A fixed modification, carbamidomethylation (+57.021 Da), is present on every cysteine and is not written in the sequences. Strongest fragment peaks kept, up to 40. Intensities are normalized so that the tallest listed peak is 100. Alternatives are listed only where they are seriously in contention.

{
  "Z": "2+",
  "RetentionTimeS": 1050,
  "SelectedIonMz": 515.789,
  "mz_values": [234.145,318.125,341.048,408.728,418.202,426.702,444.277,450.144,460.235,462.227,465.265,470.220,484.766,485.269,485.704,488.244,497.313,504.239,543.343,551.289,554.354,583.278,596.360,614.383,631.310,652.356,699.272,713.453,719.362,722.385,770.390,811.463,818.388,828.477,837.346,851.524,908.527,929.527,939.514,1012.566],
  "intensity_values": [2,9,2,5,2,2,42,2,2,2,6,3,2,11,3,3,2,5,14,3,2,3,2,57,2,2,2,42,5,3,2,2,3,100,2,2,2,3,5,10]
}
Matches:
#1 TTDVAVPISK (confidence 0.99)
Matched intensity: 75%; From protein: D-lactate dehydrogenase (cytochrome) (PDIGIT_LOCUS12922, A0A9W4UQ13); Location: 468-477; Taxon: Periconia digitata; Measured neutral mass: 1029.563 Da
Matched peaks:
mz,ion
828.477,y8
614.383,y6
444.277,y4
713.453,y7
543.343,y5
318.125,b3
465.265,y9(2+)
929.527,y9
470.220,b5-18
811.463,y8-17
234.145,y2

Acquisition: Organism of origin: Periconia digitata. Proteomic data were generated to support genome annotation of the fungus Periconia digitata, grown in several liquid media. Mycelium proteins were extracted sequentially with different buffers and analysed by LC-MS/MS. Experimental condition: strain: Y3 (CNCM I-4278); material: mycelium. Proteolytic enzyme: trypsin. Acquisition was done on timsTOF Pro.